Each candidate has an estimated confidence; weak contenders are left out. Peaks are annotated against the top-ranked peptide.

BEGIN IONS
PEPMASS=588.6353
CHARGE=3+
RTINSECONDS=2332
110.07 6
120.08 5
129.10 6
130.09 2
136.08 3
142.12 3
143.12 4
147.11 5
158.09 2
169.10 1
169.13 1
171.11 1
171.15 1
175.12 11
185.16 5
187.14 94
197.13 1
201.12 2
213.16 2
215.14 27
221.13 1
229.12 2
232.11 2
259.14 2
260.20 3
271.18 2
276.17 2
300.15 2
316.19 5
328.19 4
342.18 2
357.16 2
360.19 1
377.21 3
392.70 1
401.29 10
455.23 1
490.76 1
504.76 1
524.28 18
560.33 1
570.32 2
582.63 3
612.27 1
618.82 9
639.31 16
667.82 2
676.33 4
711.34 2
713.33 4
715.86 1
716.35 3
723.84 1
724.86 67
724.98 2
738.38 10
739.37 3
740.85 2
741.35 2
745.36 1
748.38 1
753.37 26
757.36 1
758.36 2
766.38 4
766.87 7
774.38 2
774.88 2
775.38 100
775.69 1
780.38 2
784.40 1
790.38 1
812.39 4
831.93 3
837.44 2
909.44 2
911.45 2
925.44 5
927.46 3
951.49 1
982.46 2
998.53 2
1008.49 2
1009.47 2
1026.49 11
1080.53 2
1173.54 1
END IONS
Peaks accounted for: y1 +R at 175.12; y2 +T at 276.17; y3 +T at 377.21; y4 +F at 524.28; y5 +D at 639.31; y6 +V at 738.38; y8 +NV at 951.49; y9 +E at 1080.53; y10^2+ +R at 618.82; y11^2+ +D at 676.33; y12^2+ +P at 724.86; y13^2+ +T at 775.38; y14^2+ +I at 831.93; b2 +TI at 215.14; b3 +T at 316.19; b8 at 927.46; y1-NH3 at 158.09; y2-NH3 at 259.14; y3-NH3 at 360.19; y11-NH3^2+ at 667.82; y12-H2O^2+ at 715.86; y12-NH3^2+ at 716.35; y13-H2O^2+ at 766.38; y13-NH3^2+ at 766.87; b2-H2O at 197.13; b8-H2O at 909.44; b8-H2O^2+ at 455.23; b9-H2O^2+ at 504.76; a2 at 187.14; precursor-H2O^3+ at 582.63; PDREN internal at 612.27; PDRENV internal at 711.34; immonium F at 120.08
Sequences that fit: {"TITPDRENVVDFTTR": "confident"}
Modified residues: none
Formula: C75H122N22O27
Cleavages seen: 14 of 14
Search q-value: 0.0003
Specificity: one end was not made by the enzyme

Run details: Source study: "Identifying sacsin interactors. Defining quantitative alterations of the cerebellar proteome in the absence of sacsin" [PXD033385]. Species in the dataset: Homo sapiens and Mus musculus. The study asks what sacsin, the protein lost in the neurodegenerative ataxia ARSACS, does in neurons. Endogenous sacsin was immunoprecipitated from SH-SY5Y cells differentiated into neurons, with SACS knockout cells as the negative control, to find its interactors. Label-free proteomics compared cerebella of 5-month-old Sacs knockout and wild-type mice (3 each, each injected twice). The digestion used trypsin. Fragmentation used: HCD.